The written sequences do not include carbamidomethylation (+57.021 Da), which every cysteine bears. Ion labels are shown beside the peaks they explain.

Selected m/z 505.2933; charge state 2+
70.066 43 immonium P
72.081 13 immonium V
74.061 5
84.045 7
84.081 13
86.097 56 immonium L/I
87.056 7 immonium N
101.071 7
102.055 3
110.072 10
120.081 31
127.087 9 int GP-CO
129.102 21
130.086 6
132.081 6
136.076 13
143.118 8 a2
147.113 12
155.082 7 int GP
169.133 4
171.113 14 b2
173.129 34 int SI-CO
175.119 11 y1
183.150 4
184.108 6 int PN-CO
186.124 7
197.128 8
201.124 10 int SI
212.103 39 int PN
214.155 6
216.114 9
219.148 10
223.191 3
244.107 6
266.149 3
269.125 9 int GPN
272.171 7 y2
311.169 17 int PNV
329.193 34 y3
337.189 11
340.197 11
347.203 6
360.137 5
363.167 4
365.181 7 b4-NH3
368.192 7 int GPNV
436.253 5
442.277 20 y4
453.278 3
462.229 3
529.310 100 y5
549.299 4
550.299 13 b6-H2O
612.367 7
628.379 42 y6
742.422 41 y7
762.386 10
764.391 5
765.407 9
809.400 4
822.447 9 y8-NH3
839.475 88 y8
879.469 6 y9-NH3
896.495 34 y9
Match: LGPNVSIGPR 0.99
Formula: C44H76N14O13 | Cleavages seen: 9 of 9 | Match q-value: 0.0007 | Source protein: Mannose-1-phosphate guanyltransferase (BJF96_g8063, A0A2J8DF84) | Residues: 334-343 | Taxon: Verticillium dahliae

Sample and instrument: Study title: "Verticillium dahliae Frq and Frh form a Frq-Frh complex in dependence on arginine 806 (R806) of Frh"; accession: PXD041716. Derived from Verticillium dahliae JR2. The sample: strain: JR2; material: mycelium; medium: simulated xylem medium; time: 2 days; extract: GFP pull-down eluate. The sample was digested using trypsin. MS/MS acquired on Q Exactive HF. The peak lists were processed by MaxQuant, which moves fragments of known charge to their 1+ m/z.